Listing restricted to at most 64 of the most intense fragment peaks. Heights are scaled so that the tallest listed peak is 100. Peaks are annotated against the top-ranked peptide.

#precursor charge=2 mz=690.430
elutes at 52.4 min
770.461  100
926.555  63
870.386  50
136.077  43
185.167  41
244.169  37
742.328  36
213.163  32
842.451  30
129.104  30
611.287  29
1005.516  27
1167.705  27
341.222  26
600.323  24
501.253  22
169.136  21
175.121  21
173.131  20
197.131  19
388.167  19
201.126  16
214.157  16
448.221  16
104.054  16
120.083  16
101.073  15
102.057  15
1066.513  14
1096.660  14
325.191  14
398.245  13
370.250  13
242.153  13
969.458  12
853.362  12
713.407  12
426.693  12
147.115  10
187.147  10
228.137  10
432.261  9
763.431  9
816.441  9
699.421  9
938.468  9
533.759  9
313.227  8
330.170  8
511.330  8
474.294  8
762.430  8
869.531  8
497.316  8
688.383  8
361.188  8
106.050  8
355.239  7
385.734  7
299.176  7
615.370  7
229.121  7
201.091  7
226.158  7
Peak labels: 175.121: y1 +R, 432.261: y4 +SAV, 770.461: y7 +PQI, 385.734: y7++, 869.531: y8 +V, 926.555: y9 +G, 1096.660: y11 +GI, 1167.705: y12 +A, 213.163: b2 +IV, 341.222: b4 +AG, 511.330: b6 +IG, 185.167: a2, 313.227: a4, 228.137: int VAG, 242.153: int AGI, 299.176: int AGIG, 325.191: int VPQ, 101.073: immonium Q
Proposed peptide: IVAGIGVPQISAVR
P(correct): 99%
Modified residues: none; Formula: C62H110N18O17; Cleavages seen: 8 of 13; Protein: IMP dehydrogenase (KII88_04460, A0AB35FYN1); Taxon: Leuconostoc gelidum

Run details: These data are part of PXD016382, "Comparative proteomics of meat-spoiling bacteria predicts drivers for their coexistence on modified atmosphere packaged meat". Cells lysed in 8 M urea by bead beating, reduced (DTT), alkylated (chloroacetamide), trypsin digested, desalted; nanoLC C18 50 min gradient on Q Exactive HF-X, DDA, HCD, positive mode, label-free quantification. Experimental condition: material: bacterial cells; medium: meat simulation medium; time: exponential growth phase. Proteins were subjected to digestion with trypsin. Spectra were acquired by HCD fragmentation; the instrument was Q Exactive HF-X.